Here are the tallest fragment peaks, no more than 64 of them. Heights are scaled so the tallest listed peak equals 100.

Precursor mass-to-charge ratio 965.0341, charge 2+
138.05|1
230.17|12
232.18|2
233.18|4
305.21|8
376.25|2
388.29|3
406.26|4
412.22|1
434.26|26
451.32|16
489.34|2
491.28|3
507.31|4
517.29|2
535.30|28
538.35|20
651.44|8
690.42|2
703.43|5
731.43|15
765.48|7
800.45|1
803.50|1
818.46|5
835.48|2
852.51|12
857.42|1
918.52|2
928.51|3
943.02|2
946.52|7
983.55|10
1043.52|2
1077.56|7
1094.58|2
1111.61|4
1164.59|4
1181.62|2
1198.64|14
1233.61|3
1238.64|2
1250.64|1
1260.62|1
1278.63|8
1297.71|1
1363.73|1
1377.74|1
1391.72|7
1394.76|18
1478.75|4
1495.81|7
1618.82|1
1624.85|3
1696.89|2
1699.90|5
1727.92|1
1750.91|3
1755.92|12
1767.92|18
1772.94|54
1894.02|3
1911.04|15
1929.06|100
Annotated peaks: 451.32 = y(1)+ +K[+304.2071], 538.35 = y(2)+ +S, 651.44 = y(3)+ +L, 765.48 = y(4)+ +N, 852.51 = y(5)+ +S, 983.55 = y(6)+ +M, 1111.61 = y(7)+ +Q, 1198.64 = y(8)+ +S, 1297.71 = y(9)+ +V, 1394.76 = y(10)+ +P, 1495.81 = y(11)+ +T, 434.26 = b(1)+ +[+304.2071]-E, 535.30 = b(2)+ +T, 731.43 = b(4)+ +PV, 818.46 = b(5)+ +S, 946.52 = b(6)+ +Q, 1077.56 = b(7)+ +M, 1164.59 = b(8)+ +S, 1278.63 = b(9)+ +N, 1391.72 = b(10)+ +L, 1478.75 = b(11)+ +S, 835.48 = y(5)-NH3+, 1094.58 = y(7)-NH3+, 1181.62 = y(8)-NH3+, 1377.74 = y(10)-NH3+, 517.29 = b(2)-H2O+, 800.45 = b(5)-H2O+, 928.51 = b(6)-H2O+, 1260.62 = b(9)-H2O+, 406.26 = a(1)+, 507.31 = a(2)+, 703.43 = a(4)+, 918.52 = a(6)+, 1250.64 = a(9)+, 1363.73 = a(10)+, 1929.06 = p+, 412.22 = int(PVSQ), 305.21 = intact tag
Peptide matches: {"[+304.2071]-ETPVSQMSNLSK[+304.2071]": 0.99}
Modifications: a TMTpro tag on the N-terminus and a TMTpro tag on K12; Elemental formula: C70[13C]14H143N17[15N]4O27S; Theoretical neutral mass: 1928.0534 Da; Precursor mass error: +0.1 ppm; Share of listed intensity explained: 70%; Measured neutral mass: 1928.054 Da

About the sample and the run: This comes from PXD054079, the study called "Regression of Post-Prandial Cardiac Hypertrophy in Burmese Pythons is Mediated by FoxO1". The sample is from Python bivittatus. Sample conditions: material: heart ventricle tissue; mixed: pooled feeding timepoints (TMT multiplex). Proteins were subjected to digestion with trypsin. MS instrument: Q Exactive HF-X. The peak lists were processed by MaxQuant, which moves fragments of known charge to their 1+ m/z.